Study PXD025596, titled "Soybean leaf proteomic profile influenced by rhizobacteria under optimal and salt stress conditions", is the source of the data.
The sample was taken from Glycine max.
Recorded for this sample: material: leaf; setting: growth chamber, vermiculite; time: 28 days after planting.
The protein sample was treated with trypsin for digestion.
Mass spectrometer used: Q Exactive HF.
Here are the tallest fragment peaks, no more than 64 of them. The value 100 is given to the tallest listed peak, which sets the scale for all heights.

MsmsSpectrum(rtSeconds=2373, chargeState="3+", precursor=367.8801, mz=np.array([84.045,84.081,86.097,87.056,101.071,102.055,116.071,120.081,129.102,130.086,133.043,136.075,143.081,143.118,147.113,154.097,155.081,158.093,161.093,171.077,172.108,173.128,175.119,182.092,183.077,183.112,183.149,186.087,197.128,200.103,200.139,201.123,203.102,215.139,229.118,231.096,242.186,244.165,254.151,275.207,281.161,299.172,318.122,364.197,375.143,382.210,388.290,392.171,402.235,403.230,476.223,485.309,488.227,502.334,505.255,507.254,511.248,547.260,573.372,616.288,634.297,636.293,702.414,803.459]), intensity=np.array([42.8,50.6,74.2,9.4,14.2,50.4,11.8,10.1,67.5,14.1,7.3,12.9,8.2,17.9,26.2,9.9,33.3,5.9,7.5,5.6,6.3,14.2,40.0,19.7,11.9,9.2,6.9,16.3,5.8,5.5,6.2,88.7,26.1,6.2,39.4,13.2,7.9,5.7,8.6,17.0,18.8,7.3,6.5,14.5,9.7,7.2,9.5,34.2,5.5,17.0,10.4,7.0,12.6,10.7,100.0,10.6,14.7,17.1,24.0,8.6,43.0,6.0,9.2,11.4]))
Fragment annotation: 84.045 is imm. E-H2O, 84.081 is imm. K-NH3, 86.097 is imm. L/I, 87.056 is imm. N, 101.071 is a1, 102.055 is imm. E, 129.102 is y1-H2O, 130.086 is y1-NH3, 147.113 is y1, 172.108 is a2, 182.092 is b2-H2O, 183.077 is b2-NH3, 200.103 is b2, 275.207 is y2, 281.161 is b3-H2O, 299.172 is b3, 382.210 is b4-H2O, 388.290 is y3, 402.235 is y7++, 485.309 is y4-NH3, 502.334 is y4, 511.248 is b5-H2O, 573.372 is y5, 702.414 is y6, 803.459 is y7
Top candidate: QAVTEANLKK
Estimated confidence: 0.99
Calculated mass: 1100.6190 Da
Error: -0.5 ppm
Matched intensity: 43%
Bond coverage: 8 of 9